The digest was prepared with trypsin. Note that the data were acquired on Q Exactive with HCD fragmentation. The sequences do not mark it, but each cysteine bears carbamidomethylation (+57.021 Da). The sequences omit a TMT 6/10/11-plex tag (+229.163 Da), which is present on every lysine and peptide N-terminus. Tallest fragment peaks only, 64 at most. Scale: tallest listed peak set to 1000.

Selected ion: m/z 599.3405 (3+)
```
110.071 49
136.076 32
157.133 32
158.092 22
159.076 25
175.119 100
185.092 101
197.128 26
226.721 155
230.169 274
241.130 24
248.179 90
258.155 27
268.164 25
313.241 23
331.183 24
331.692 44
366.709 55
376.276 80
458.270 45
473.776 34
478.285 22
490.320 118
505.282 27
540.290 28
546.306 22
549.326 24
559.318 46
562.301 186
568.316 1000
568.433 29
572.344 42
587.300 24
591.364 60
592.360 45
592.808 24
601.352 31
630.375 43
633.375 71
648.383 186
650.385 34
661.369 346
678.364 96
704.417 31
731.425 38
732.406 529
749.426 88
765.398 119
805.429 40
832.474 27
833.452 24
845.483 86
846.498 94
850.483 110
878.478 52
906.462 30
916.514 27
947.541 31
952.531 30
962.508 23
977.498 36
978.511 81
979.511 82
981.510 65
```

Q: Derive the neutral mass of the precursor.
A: That works out to 1795.000 Da: (m/z − 1.00728) × 3.

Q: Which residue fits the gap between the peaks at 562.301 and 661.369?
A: Here the gap is 99.068, a match for valine (V) with its residue mass of 99.068.

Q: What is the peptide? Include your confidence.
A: SSTGVAITTTGTNK
Certainty: very high
Could also be: -

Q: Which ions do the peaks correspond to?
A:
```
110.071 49 [?]
136.076 32 [?]
157.133 32 [?]
158.092 22 [?]
159.076 25 [int. TG]
175.119 100 [?]
185.092 101 [?]
197.128 26 [?]
226.721 155 [?]
230.169 274 [cleaved tag]
241.130 24 [?]
248.179 90 [?]
258.155 27 [?]
268.164 25 [?]
313.241 23 [?]
331.183 24 [?]
331.692 44 [?]
366.709 55 [y5-NH3²⁺]
376.276 80 [y1]
458.270 45 [?]
473.776 34 [?]
478.285 22 [?]
490.320 118 [y2]
505.282 27 [b3]
540.290 28 [?]
546.306 22 [?]
549.326 24 [?]
559.318 46 [y9-H2O²⁺]
562.301 186 [b4]
568.316 1000 [y9²⁺]
568.433 29 [?]
572.344 42 [?]
587.300 24 [?]
591.364 60 [y3]
592.360 45 [y3 13C]
592.808 24 [?]
601.352 31 [?]
630.375 43 [y4-H2O]
633.375 71 [a5]
648.383 186 [y4]
650.385 34 [?]
661.369 346 [b5]
678.364 96 [?]
704.417 31 [a6]
731.425 38 [y5-H2O]
732.406 529 [b6]
749.426 88 [y5]
765.398 119 [?]
805.429 40 [?]
832.474 27 [y6-H2O]
833.452 24 [y6-NH3]
845.483 86 [b7]
846.498 94 [?]
850.483 110 [y6]
878.478 52 [?]
906.462 30 [?]
916.514 27 [?]
947.541 31 [?]
952.531 30 [?]
962.508 23 [?]
977.498 36 [?]
978.511 81 [?]
979.511 82 [?]
981.510 65 [?]
```

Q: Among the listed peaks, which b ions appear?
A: b3, b4, b5, b6 and b7.

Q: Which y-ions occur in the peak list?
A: y1, y2, y3, y4, y5, y6 and y9.